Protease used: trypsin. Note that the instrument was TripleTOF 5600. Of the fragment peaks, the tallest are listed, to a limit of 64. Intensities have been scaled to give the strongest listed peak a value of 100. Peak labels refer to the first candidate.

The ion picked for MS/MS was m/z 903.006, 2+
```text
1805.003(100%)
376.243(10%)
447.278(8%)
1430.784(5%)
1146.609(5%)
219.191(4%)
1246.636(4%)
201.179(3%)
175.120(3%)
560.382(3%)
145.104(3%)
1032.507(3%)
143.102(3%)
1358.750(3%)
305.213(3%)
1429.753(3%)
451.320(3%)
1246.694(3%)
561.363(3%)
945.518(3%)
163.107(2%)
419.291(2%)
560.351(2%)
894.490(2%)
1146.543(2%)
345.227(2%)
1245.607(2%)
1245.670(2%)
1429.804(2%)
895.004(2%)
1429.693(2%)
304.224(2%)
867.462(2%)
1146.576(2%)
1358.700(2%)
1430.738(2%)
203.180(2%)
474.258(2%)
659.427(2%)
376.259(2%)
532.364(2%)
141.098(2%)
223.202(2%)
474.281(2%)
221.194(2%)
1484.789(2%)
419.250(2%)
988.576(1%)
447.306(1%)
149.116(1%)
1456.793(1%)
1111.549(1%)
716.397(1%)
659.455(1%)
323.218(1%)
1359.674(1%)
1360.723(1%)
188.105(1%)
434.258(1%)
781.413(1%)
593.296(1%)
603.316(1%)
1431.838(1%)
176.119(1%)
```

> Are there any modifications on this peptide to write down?
Modified: yes (an iTRAQ 8-plex tag on the N-terminus).

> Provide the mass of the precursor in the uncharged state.
With 1.00728 as the proton mass, (m/z − 1.00728) × 2 = 1803.997 Da.

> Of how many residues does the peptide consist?
It has 14 residues.

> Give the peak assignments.
175.12 y1 +R
345.23 y3 +VA
474.26 y4 +E
603.32 y5 +E
716.40 y6 +L
945.52 y8 +QT
1146.58 y10 +NS
1358.75 y12 +IV
1429.75 y13 +A
376.24 b1 +[iTRAQ8plex]-A
659.43 b4 +AIV
988.58 b7 +NSQ
419.29 a2
894.49 prec-NH3++
1805.00 prec
305.21 intact tag

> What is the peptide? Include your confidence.
- [iTRAQ8plex]-AAIVNSQTLEEVAR (99%)